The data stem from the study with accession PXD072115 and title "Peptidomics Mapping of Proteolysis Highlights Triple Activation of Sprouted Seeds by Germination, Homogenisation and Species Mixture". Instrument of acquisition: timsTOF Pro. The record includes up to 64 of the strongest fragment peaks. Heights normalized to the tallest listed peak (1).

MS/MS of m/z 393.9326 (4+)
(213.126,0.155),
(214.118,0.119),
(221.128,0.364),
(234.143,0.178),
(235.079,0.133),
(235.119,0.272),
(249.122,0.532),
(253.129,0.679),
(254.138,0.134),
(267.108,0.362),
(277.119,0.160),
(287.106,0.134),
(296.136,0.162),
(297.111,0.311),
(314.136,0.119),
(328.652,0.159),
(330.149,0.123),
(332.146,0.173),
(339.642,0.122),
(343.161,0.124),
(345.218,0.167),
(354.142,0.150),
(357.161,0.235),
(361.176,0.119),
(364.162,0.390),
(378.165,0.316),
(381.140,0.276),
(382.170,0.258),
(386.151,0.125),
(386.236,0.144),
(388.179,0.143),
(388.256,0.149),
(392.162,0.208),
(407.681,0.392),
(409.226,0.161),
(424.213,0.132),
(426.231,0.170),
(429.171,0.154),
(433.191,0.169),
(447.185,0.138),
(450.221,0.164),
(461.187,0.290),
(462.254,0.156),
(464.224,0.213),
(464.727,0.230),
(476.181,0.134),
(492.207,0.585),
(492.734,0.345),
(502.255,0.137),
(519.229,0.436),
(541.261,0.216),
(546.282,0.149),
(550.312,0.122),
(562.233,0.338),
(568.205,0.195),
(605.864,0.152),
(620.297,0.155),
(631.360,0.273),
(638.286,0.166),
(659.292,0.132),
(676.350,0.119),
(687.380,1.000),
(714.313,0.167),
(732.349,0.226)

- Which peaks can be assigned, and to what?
  - 253.129: y2 +PH
- 382.170: y3 +E
- 519.229: y4 +H
- 357.161: y6 2+ +GH
- 407.681: y7 2+ +T
- 464.224: y8 2+ +L
- 492.734: y9 2+ +G
- 541.261: y10 2+ +P
- 361.176: y10 3+
- 249.122: b2 +TF
- 378.165: b3 +E
- 492.207: b4 +N
- 235.119: y2-H2O
- 364.162: y3-H2O
- 221.128: a2
- 296.136: int TGH
- 332.146: int GHH
- 426.231: int PGLTG
- 433.191: int TGHH
- 461.187: int GHHE
- 464.727: y8 2+ M+1

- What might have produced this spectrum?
  TFENPGLTGHHEPH (99%)

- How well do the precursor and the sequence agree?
  Since the calculated m/z is 393.9352, the error works out to -6.6 ppm.

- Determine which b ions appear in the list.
  b2, b3 and b4.

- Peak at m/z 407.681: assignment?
  The m/z 407.681 peak is y7 2+, meaning the last 7 residues (TGHHEPH), charge 2+.